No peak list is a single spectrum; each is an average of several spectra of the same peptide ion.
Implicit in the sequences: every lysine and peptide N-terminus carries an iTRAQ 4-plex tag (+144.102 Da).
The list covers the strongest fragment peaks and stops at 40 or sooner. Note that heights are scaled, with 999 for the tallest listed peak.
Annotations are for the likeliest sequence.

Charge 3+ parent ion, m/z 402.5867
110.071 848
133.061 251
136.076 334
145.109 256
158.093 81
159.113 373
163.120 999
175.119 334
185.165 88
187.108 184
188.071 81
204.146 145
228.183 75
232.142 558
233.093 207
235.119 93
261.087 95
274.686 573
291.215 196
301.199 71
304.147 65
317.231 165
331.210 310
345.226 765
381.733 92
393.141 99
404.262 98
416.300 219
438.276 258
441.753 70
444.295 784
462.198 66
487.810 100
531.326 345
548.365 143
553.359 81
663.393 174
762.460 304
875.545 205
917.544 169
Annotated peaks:
175.119,y(1)
548.365,y(3)
274.686,y(3)(2+)
663.393,y(4)
762.460,y(5)
381.733,y(5)(2+)
875.545,y(6)
438.276,y(6)(2+)
487.810,y(7)(2+)
232.142,b(1)
331.210,b(2)
444.295,b(3)
158.093,y(1)-NH3
204.146,a(1)
416.300,a(3)
145.109,cleaved tag
ID: SVIVDKTR, high
Modifications: only the fixed ones
Chemical formula: C47[13C]6H96N14[15N]2O15
From protein: P-type sodium-transporting ATPase4 (ATP4, A0A143ZZK9)
Position in protein: 538-545
Species: Plasmodium falciparum
Residues whose order the peaks leave open: K6-T7

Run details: In terms of species, the sample is from Plasmodium falciparum. Ion dissociation was performed by HCD.